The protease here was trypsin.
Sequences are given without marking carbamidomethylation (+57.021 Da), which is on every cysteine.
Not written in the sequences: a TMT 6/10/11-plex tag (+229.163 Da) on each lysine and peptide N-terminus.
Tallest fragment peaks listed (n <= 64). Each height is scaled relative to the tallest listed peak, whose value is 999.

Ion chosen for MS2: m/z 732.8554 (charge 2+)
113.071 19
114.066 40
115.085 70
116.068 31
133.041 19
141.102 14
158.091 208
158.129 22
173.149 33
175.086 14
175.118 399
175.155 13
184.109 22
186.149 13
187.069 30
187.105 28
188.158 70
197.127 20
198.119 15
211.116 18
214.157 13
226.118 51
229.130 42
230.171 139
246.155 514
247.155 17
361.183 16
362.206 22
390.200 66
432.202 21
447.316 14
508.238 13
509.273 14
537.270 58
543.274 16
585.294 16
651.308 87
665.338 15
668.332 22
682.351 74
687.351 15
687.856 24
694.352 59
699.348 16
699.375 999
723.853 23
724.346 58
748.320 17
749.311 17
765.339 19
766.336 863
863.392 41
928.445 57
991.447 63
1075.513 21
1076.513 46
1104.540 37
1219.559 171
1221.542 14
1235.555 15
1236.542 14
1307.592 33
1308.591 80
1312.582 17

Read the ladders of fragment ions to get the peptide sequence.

Given a precursor m/z of 732.8554 and a charge of 2+, the neutral mass equals 1463.696 Da.

y series, read from the C-terminus, starting from water plus a proton (19.018):
y1 175.118: +156.100 = R
y2 246.155: +71.037 = A
y3 361.183: +115.028 = D
y(n) 699.375: +338.192 = residues not identified by this step
y(n) 928.445: +229.070 = a mass that would fit D + N
y(n) 1075.513: +147.068 = F
Gap from the last y ion to MH+: 389.19 = C(+57.02) with the terminal +229.16

Here is the b series, read from the N-terminus and starting from a proton (1.007):
b1 390.200: +389.193 = C(+57.02) with the terminal +229.16
b2 537.270: +147.070 = F
b3 651.308: +114.038 = N
b4 766.336: +115.028 = D
b5 863.392: +97.056 = P
b6 991.447: +128.055 = Q
b7 1104.540: +113.093 = L/I
b8 1219.559: +115.019 = D
Remaining mass between the last b ion and MH+ - H2O: 227.13 = a mass that would fit A + R, or L/I + N, or Q + V

The spectrum is assigned to CFNDPQIDAR, calculated mass 1463.703 Da. Note that the steps do not separate L from I.

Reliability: firm
Peak labels:
imm(C(cam))	133.04
y1-NH3	158.09
y1	175.12
internal DA	187.07
internal PQ	226.12
y2-NH3	229.13
whole tag	230.17
y2	246.16
y3	361.18
a1	362.21
b1	390.20
a2	509.27
b2	537.27
y5-NH3	585.29
b3	651.31
y6-NH3	682.35
y6	699.38
p-H2O 2+	723.85
p-NH3 2+	724.35
b4-H2O	748.32
b4-NH3	749.31
b4	766.34
b5	863.39
y8	928.45
b6	991.45
y9	1075.51
b7	1104.54
b8	1219.56